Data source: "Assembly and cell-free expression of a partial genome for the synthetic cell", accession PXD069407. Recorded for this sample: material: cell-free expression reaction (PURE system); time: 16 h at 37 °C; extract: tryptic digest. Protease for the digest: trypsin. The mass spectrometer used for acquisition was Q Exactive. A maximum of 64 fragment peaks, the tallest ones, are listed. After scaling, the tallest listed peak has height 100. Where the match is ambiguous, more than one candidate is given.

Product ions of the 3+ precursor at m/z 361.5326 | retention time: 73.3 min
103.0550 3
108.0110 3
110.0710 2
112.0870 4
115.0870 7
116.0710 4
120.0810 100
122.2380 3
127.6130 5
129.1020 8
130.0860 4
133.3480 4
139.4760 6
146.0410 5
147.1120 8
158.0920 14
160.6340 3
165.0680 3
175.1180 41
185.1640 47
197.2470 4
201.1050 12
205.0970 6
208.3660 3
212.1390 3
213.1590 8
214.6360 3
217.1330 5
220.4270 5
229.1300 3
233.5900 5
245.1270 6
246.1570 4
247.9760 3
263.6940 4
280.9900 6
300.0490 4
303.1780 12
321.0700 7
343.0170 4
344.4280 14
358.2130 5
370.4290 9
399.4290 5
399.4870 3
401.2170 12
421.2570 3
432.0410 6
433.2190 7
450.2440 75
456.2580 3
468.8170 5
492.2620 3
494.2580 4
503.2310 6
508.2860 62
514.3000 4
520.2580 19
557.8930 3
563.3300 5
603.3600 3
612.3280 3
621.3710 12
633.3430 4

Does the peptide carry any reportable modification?
Yes, the following: oxidation on M1.

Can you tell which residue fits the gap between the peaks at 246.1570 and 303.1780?
Observed difference: 57.0210. Matching residue: glycine (G). Residue mass: 57.0215.

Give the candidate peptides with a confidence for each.
M[+15.9949]KPFIFGAR - 99%

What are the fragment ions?
m/z 112.0870: imm R-NH3
m/z 120.0810: imm F
m/z 158.0920: y1-NH3
m/z 175.1180: y1
m/z 205.0970: internal-FG
m/z 212.1390: b2-CH4SO
m/z 217.1330: internal-PF-CO
m/z 229.1300: y2-NH3
m/z 245.1270: internal-PF
m/z 246.1570: y2
m/z 303.1780: y3
m/z 358.2130: internal-PFI
m/z 433.2190: y4-NH3
m/z 450.2440: y4
m/z 456.2580: b4-CH4SO
m/z 492.2620: a4
m/z 503.2310: b4-NH3
m/z 520.2580: b4
m/z 563.3300: y5
m/z 633.3430: b5

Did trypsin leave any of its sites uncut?
It has none.

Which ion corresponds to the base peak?
m/z 120.0810 is labelled imm F, which refers to the immonium ion of phenylalanine.

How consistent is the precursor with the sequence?
The m/z calculates to 361.5320, so the error is +1.6 ppm.